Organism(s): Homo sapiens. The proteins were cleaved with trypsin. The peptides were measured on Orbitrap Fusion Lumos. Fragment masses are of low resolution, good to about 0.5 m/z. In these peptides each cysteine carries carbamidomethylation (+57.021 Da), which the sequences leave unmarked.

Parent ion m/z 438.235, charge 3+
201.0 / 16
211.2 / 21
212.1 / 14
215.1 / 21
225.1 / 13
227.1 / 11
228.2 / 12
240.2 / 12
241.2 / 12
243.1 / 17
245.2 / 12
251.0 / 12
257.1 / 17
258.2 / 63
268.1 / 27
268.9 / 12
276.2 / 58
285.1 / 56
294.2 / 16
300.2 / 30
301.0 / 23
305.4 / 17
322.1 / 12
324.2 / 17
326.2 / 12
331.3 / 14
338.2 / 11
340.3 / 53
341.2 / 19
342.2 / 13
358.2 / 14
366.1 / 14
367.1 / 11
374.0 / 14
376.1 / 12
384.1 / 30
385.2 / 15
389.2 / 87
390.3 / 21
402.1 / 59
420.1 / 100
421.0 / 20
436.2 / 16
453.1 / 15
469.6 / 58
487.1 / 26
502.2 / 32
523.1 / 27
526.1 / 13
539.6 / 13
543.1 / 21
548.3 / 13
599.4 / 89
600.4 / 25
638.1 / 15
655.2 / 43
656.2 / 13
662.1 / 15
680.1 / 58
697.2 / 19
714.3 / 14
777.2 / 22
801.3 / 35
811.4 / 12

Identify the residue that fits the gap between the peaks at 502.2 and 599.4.
Gap 97.2: proline (P), residue mass 97.1.

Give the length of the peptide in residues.
The peptide has 11 residues.

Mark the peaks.
y2	276.2
y3	389.2
y4	502.2
y5	599.4
y7	801.3
y8(2+)	469.6
b2	228.2
b7	811.4
b2-NH3	211.2
y5(2+) or b5(2+)	300.2
b6 or y6	714.3
y3 13C	390.3
y5 13C	600.4

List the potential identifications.
NIFHSDPLIEK
Probability: 99%